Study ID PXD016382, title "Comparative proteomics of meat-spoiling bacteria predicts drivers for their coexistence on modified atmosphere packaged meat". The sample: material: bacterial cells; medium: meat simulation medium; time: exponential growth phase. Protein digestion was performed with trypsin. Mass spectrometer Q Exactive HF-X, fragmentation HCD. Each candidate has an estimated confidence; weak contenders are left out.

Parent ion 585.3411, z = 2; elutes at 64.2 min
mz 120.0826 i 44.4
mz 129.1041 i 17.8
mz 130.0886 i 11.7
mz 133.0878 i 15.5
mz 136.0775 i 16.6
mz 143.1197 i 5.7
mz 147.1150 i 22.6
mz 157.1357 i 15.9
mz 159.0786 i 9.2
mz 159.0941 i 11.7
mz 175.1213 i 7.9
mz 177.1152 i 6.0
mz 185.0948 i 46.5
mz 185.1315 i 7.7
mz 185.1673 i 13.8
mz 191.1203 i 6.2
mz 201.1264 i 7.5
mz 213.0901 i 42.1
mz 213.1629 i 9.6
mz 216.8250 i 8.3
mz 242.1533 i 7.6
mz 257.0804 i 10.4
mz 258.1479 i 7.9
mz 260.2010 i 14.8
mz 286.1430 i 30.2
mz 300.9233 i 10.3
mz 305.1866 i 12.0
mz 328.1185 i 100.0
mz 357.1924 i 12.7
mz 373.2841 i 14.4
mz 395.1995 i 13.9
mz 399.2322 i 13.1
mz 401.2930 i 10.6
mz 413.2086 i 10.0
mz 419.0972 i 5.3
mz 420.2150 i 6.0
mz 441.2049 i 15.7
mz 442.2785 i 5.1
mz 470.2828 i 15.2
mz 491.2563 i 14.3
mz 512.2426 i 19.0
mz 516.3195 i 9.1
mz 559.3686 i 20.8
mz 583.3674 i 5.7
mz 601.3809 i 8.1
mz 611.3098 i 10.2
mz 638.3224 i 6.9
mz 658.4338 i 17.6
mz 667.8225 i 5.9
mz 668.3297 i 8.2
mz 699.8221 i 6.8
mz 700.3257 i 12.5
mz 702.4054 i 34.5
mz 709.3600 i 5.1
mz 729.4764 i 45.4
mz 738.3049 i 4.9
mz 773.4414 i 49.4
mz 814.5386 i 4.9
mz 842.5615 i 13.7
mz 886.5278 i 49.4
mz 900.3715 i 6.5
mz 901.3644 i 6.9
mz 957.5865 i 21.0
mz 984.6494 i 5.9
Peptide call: [Delta:H(2)C(2)]-ADDIAVWLLK (85%) / something else (15%)
Theoretical neutral mass: 1168.6492 Da
Precursor error: +15.7 ppm
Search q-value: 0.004
Neutral mass: 1168.668 Da
Residues whose order the peaks leave open: A1-D2
Peaks accounted for: y1-H2O at 129.1041; y1-NH3 at 130.0886; y1 at 147.1150; internal IA-CO at 157.1357; immonium W at 159.0941; a2 at 185.0948; internal IA at 185.1315; b2 at 213.0901; y2 at 260.2010; b3 at 328.1185; y3 at 373.2841; internal DIAV at 399.2322; a4 at 413.2086; b4 at 441.2049; internal IAVW at 470.2828; b5 at 512.2426; y4 at 559.3686; b6 at 611.3098; y5 at 658.4338; y6 at 729.4764; y7 at 842.5615; y8 at 957.5865